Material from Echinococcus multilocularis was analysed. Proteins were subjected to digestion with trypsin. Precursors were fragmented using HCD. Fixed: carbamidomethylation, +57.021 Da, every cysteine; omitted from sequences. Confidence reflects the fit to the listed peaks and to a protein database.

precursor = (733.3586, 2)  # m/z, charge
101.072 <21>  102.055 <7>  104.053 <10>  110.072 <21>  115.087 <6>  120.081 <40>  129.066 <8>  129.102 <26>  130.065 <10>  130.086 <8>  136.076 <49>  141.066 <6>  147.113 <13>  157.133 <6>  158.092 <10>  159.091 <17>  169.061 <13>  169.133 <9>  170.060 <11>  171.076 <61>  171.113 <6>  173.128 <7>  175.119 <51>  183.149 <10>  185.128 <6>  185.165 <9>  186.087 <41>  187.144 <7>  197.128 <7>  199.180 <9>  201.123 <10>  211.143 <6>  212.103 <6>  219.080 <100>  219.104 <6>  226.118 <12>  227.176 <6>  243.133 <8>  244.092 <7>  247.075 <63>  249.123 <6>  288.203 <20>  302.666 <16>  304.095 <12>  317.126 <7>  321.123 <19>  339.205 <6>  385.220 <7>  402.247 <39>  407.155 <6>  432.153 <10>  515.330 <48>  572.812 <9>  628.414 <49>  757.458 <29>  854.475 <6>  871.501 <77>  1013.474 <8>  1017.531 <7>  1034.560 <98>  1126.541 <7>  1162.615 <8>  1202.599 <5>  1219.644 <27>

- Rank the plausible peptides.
  DMGQYNELLNLR
Assignment confidence: 0.99
Other possibilities: none in contention

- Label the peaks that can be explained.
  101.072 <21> [immonium Q]  102.055 <7> [immonium E]  104.053 <10> [immonium M]  110.072 <21> [unassigned]  115.087 <6> [unassigned]  120.081 <40> [unassigned]  129.066 <8> [unassigned]  129.102 <26> [unassigned]  130.065 <10> [unassigned]  130.086 <8> [unassigned]  136.076 <49> [immonium Y]  141.066 <6> [unassigned]  147.113 <13> [unassigned]  157.133 <6> [unassigned]  158.092 <10> [y1-NH3]  159.091 <17> [unassigned]  169.061 <13> [unassigned]  169.133 <9> [unassigned]  170.060 <11> [unassigned]  171.076 <61> [unassigned]  171.113 <6> [unassigned]  173.128 <7> [unassigned]  175.119 <51> [y1]  183.149 <10> [unassigned]  185.128 <6> [unassigned]  185.165 <9> [unassigned]  186.087 <41> [int. GQ]  187.144 <7> [unassigned]  197.128 <7> [unassigned]  199.180 <9> [int. LL-CO]  201.123 <10> [unassigned]  211.143 <6> [unassigned]  212.103 <6> [unassigned]  219.080 <100> [a2]  219.104 <6> [unassigned]  226.118 <12> [unassigned]  227.176 <6> [int. LL]  243.133 <8> [int. EL]  244.092 <7> [int. NE]  247.075 <63> [b2]  249.123 <6> [unassigned]  288.203 <20> [y2]  302.666 <16> [unassigned]  304.095 <12> [b3]  317.126 <7> [int. MGQ]  321.123 <19> [unassigned]  339.205 <6> [unassigned]  385.220 <7> [y3-NH3]  402.247 <39> [y3]  407.155 <6> [int. YNE]  432.153 <10> [b4]  515.330 <48> [y4]  572.812 <9> [y9-H2O++]  628.414 <49> [y5]  757.458 <29> [y6]  854.475 <6> [y7-NH3]  871.501 <77> [y7]  1013.474 <8> [unassigned]  1017.531 <7> [y8-NH3]  1034.560 <98> [y8]  1126.541 <7> [unassigned]  1162.615 <8> [y9]  1202.599 <5> [unassigned]  1219.644 <27> [y10]

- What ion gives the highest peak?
  The peak at m/z 219.080 comes from a2, that is, the first 2 residues (DM), charge 1+, minus CO.